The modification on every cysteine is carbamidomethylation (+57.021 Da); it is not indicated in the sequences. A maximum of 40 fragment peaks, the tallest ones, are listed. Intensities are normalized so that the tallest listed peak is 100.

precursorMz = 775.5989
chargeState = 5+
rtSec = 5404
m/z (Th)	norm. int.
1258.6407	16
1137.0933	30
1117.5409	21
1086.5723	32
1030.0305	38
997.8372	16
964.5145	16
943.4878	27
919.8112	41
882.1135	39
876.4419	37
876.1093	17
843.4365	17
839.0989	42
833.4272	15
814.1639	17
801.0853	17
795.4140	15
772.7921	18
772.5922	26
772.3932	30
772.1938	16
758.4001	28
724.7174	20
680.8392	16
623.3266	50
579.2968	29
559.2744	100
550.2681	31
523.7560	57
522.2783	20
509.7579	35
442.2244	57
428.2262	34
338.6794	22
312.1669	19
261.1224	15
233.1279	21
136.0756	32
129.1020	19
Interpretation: ERVHTPYYALENQTLMLERVQSTCNLLRHSSK - high, 90%
Calculated mass: 3872.9414 Da | Error: +4.3 ppm | Backbone bonds with an ion: 12 of 31 | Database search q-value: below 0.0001
Matched peaks: {"y1-H2O": 129.10, "immonium Y": 136.08, "internal PY-CO": 233.13, "internal PY": 261.12, "b5++": 312.17, "b7++": 442.22, "b4": 522.28, "b8++": 523.76, "b9-H2O++": 550.27, "b9++": 559.27, "b5": 623.33, "y18+++": 724.72, "y19+++": 758.40, "prec-NH3^5": 772.19, "prec-NH3^5 iso1": 772.39, "prec-NH3^5 iso2": 772.59, "prec-NH3^5 iso3": 772.79, "y20+++": 801.09, "y21+++": 839.10, "y22+++": 882.11, "y23+++": 919.81, "y24+++": 943.49, "y16++": 964.51, "y25+++": 997.84, "y17++": 1030.03, "y18++": 1086.57, "b9": 1117.54, "y19++": 1137.09}

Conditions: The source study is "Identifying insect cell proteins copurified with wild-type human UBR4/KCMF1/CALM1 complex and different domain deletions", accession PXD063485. Sample origin: Trichoplusia ni. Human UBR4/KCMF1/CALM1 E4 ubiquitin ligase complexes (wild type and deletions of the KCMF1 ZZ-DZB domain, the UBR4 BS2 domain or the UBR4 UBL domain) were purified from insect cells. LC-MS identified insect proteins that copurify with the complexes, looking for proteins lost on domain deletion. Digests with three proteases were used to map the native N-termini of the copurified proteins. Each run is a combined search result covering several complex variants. Recorded for this sample: strain: High Five cells; material: purified recombinant human UBR4/KCMF1/CALM1 complex with copurified insect proteins; extract: HisTrap affinity and size-exclusion purification. The peptides come from proteins digested with trypsin. Mass spectrometer: Orbitrap Exploris 480. Fragmentation method: HCD.